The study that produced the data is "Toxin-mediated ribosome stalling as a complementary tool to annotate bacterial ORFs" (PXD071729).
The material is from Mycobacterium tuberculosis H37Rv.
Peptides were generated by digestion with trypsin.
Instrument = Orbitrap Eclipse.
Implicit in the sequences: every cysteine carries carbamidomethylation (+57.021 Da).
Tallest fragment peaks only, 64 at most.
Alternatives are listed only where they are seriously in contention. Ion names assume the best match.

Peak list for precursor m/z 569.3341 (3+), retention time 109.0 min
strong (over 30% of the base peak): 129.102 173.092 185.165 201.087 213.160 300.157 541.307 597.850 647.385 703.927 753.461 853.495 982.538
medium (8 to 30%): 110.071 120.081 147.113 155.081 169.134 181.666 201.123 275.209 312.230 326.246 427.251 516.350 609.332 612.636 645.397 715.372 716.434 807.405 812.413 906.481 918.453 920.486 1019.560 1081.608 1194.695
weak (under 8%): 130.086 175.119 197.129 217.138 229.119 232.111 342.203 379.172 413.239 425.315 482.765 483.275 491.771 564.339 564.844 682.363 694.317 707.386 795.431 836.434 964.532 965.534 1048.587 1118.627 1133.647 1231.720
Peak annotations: y1 +K = 147.113, y2 +K = 275.209, y5 +GAL = 516.350, y6 +E = 645.397, y7 +A = 716.434, y8²⁺ +H = 427.251, y9 +E = 982.538, y9²⁺ = 491.771, y10 +V = 1081.608, y10²⁺ = 541.307, y11 +L = 1194.695, y11²⁺ = 597.850, y12²⁺ +V = 647.385, y13²⁺ +L = 703.927, y14²⁺ +V = 753.461, b2 +AE = 201.087, b3 +V = 300.157, b4 +L = 413.239, y1-H2O = 129.102, y1-NH3 = 130.086, y9-H2O = 964.532, y9-H2O²⁺ = 482.765, a2 = 173.092, parent²⁺ = 853.495, VL-CO internal = 185.165, EV-CO internal = 201.123, VL internal = 213.160, EV internal = 229.119, VLV internal = 312.230, LVL internal = 326.246, EVL internal = 342.203, VLVL internal = 425.315, immonium H = 110.071, y9-H2O M+1 = 965.534
Peptide call: AEVLVLVEHAEGALKK 99%
Modified residues: none
Chemical formula: C77H132N20O23
Theoretical neutral mass: 1704.9774 Da
Share of listed intensity explained: 77%
Bonds covered: 12 of 15
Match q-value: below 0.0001
Source protein: Electron transfer flavoprotein subunit alpha (etfA, P9WNG9)
Protein positions: 2-17
Species: Mycobacterium tuberculosis